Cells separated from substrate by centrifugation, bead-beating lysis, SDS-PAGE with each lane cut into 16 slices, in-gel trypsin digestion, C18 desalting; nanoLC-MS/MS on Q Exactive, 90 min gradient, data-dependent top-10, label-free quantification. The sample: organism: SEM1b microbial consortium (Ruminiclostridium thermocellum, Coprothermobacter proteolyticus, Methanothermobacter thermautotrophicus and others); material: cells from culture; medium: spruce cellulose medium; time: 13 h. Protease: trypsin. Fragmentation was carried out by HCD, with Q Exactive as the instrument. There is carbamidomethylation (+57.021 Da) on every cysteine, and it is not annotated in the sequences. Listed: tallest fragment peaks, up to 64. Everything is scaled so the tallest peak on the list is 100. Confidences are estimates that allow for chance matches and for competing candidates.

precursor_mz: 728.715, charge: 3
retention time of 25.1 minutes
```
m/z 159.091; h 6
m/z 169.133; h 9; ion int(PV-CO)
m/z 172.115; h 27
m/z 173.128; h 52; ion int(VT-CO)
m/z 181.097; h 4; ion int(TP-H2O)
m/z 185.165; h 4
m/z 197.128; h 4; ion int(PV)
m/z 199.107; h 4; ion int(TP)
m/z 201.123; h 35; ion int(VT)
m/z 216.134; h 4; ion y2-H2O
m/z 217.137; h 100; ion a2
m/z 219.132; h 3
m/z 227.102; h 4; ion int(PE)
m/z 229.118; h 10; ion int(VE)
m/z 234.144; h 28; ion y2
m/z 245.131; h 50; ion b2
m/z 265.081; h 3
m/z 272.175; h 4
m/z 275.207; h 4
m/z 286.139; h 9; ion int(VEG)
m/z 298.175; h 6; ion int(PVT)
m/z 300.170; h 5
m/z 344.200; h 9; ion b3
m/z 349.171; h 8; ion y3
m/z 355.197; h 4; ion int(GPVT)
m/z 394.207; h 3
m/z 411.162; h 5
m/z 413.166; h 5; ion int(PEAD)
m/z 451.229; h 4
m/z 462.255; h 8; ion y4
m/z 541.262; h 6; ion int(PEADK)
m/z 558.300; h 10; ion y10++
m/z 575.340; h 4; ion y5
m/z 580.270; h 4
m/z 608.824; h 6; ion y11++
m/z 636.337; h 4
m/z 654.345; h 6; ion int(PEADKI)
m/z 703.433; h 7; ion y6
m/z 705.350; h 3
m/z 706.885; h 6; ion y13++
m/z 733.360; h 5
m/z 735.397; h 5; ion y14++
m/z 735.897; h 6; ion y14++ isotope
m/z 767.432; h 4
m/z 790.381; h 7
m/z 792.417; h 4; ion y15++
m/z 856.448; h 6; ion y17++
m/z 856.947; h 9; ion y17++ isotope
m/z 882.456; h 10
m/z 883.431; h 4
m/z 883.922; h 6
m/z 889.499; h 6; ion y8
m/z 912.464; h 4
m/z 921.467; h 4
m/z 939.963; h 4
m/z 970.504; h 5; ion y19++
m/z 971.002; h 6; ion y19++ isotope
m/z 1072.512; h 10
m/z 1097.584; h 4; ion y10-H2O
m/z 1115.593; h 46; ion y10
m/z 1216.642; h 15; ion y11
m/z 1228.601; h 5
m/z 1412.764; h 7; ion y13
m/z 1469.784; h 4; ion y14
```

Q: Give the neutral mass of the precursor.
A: Neutral mass: 2183.123 Da; formula: (m/z − 1.00728) × 3.

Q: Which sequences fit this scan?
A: {"MIVEGANGPVTPEADKILDSK": "firm, 99%"}

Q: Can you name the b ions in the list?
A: b2 and b3.

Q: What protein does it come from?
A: Glutamate dehydrogenase (COPRO5265_0158, B5Y6Y1, Coprothermobacter proteolyticus), residues 312 to 332.